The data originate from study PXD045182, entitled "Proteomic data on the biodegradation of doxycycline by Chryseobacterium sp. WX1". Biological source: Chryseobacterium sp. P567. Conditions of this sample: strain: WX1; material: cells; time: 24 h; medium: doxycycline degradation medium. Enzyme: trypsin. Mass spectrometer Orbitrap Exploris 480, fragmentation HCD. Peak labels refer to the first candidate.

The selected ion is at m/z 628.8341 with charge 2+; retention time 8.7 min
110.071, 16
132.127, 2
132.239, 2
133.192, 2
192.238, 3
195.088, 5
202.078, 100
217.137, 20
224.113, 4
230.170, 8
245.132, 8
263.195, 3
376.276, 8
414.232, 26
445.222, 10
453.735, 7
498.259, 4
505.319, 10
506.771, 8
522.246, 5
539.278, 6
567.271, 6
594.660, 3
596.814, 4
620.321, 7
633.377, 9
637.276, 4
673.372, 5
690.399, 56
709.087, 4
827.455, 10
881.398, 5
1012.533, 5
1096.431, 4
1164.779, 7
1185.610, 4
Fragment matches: {"376.276": "y1", "505.319": "y2", "633.377": "y3", "690.399": "y4", "827.455": "y5", "414.232": "y5^2+", "1012.533": "y7", "506.771": "y7^2+", "245.132": "b2", "567.271": "b5", "881.398": "b8", "673.372": "y4-NH3", "498.259": "y7-NH3^2+", "217.137": "a2", "539.278": "a5", "620.321": "precursor-NH3^2+", "195.088": "internal HG", "110.071": "imm. H", "230.170": "intact tag"}
Peptide: MIANHGQEK[TMT6plex]
Est. probability: 0.99
Other contenders: nothing close
Modified residues: a TMT 6/10/11-plex tag on K9 | Molecular formula: C50[13C]4H90N15[15N]O16S | Precursor mass error: -0.8 ppm | Matched intensity: 57% | Bond coverage: 6 of 8 | Observed mass: 1255.654 Da | Order not shown by the fragments: M1-I2, A3-N4